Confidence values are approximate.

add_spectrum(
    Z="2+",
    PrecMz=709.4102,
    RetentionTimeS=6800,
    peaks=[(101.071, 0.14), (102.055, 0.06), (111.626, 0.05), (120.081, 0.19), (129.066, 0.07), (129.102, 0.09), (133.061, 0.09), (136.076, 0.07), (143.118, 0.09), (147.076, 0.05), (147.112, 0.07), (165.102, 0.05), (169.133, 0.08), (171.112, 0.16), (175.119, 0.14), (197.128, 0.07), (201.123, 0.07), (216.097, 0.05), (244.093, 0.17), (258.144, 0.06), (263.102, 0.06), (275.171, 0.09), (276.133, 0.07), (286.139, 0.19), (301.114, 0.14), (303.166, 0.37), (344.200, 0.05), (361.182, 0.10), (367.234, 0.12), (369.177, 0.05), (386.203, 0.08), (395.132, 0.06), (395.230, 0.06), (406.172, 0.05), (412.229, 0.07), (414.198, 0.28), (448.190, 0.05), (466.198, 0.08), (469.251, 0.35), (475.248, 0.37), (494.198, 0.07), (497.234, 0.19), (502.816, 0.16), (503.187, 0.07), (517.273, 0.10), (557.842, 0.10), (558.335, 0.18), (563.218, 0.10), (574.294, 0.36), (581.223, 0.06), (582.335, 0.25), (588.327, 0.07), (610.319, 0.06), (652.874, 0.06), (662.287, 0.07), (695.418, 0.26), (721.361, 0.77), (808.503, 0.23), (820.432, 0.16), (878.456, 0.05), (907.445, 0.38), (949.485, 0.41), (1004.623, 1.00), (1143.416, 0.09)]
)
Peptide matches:
* LGDQPVLLIGHQK [0.99]
PTMs: none
Chemical formula: C64H108N18O18
Precursor mass error: -2.2 ppm
Matched intensity: 41%
Bond coverage: 11 of 12
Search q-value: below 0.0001
Ion assignments: immonium Q 101.07 | y1-H2O 129.10 | a2 143.12 | y1 147.11 | b2 171.11 | a3 258.14 | y2 275.17 | b3 286.14 | int GDQ 301.11 | a4 386.20 | y3 412.23 | b4 414.20 | y4 469.25 | y9^2 502.82 | y10-NH3^2 558.34 | y5 582.34 | b6 610.32 | y12^2 652.87 | y6 695.42 | y7 808.50 | y9 1004.62

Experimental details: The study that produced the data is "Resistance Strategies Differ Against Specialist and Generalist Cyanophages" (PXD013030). Conditions of this sample: organism: Synechococcus; treatment: cyanophage infection. Protein cleavage by trypsin. Spectra were recorded on Q Exactive using HCD fragmentation.